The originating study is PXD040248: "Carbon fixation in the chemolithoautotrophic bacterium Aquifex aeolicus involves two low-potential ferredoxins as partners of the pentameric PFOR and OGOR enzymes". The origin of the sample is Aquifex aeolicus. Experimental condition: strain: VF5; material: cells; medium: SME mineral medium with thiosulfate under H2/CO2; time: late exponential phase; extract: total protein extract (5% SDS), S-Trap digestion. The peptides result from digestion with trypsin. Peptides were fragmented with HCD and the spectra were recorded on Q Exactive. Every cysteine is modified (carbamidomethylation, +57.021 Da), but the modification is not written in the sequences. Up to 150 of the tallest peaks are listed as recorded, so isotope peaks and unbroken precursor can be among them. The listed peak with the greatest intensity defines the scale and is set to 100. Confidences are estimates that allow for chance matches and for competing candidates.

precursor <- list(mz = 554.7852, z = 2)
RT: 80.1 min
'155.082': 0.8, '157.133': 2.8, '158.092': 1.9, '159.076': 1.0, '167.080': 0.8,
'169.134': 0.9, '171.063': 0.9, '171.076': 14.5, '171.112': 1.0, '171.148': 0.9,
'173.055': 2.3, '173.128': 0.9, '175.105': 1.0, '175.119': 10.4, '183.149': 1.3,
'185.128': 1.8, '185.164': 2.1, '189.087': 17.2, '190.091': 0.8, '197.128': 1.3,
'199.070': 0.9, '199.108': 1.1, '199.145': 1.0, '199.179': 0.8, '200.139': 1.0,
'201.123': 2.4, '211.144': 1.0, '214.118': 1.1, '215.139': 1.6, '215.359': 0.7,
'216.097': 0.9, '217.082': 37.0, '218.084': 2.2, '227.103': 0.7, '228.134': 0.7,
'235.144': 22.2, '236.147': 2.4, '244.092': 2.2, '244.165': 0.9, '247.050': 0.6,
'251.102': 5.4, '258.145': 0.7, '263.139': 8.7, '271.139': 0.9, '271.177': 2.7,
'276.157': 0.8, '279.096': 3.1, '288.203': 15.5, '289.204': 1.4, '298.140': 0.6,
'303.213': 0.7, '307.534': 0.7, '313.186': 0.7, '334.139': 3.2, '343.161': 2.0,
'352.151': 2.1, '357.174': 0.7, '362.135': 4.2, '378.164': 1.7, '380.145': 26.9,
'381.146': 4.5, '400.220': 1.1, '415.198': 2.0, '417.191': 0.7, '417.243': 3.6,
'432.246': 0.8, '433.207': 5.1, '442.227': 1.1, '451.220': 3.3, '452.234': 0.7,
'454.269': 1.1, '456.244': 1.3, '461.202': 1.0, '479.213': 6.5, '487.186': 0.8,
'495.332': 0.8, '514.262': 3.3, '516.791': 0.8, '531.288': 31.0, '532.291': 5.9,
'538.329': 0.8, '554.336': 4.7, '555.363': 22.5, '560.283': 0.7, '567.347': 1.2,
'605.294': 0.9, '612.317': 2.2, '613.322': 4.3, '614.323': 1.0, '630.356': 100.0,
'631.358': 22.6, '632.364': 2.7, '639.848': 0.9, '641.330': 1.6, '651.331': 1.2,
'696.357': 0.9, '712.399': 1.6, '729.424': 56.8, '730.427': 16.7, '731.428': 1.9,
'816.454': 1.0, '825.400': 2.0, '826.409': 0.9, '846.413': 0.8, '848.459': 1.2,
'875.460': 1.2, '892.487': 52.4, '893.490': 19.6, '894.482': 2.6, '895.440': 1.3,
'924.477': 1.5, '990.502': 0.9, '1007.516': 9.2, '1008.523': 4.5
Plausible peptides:
#1 TDYVVNELR [99%]
PTMs: none
Calculated monoisotopic mass: 1107.5560 Da
Error: -0.2 ppm
Cleavages seen: 8 of 8
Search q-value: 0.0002
Species: Aquifex aeolicus
Termini: one end was not made by the enzyme
Fragment assignments: 158.092 (y1-17), 171.148 (VV-28 internal), 175.119 (y1), 189.087 (a2), 190.091 (a2+i), 199.070 (b2-18), 199.145 (VV internal), 214.118 (VN internal), 216.097 (NE-28 internal), 217.082 (b2), 218.084 (b2+i), 235.144 (YV-28 internal), 236.147 (YV-28 internal+i), 244.092 (NE internal), 251.102 (DY-28 internal), 263.139 (YV internal), 271.177 (y2-17), 279.096 (DY internal), 288.203 (y2), 289.204 (y2+i), 313.186 (VVN internal), 343.161 (VNE internal), 352.151 (a3), 357.174 (NEL internal), 362.135 (b3-18), 378.164 (DYV internal), 380.145 (b3), 381.146 (b3+i), 400.220 (y3-17), 417.243 (y3), 442.227 (VVNE internal), 451.220 (a4), 456.244 (VNEL internal), 461.202 (b4-18), 479.213 (b4), 514.262 (y4-17), 531.288 (y4), 532.291 (y4+i), 630.356 (y5), 631.358 (y5+i), 632.364 (y5+2i), 712.399 (y6-17), 729.424 (y6), 730.427 (y6+i), 731.428 (y6+2i), 875.460 (y7-17), 892.487 (y7), 893.490 (y7+i), 1007.516 (y8), 1008.523 (y8+i)